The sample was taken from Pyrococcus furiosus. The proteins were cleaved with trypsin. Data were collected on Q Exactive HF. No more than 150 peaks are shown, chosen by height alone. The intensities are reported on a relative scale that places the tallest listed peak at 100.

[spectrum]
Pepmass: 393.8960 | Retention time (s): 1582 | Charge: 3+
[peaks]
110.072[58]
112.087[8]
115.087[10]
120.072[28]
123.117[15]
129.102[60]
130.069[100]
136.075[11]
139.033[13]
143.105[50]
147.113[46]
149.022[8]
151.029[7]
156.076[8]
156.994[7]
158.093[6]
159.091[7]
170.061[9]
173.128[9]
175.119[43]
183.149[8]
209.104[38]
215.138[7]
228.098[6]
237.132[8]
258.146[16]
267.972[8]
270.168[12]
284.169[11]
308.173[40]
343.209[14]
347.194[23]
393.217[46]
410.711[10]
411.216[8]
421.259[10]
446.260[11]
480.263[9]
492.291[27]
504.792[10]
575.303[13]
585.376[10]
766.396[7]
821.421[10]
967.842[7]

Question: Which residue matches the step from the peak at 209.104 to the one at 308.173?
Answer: The distance between the peaks is 99.069, which fits the residue mass of valine (V), 99.068.

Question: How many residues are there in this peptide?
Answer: Length: 11 residues.

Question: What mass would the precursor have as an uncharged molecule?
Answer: Neutral mass = 3 × (m/z − 1.00728) = 1178.666 Da.

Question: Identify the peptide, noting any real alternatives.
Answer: AHVIAIEVAEK
P(correct): 0.99

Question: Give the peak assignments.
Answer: immonium H at 110.072; y1-H2O at 129.102; y2-NH3²⁺ at 130.069; y1 at 147.113; b2 at 209.104; y2-H2O at 258.146; b3 at 308.173; y3 at 347.194; b4 at 421.259; y4 at 446.260; b5 at 492.291; y5 at 575.303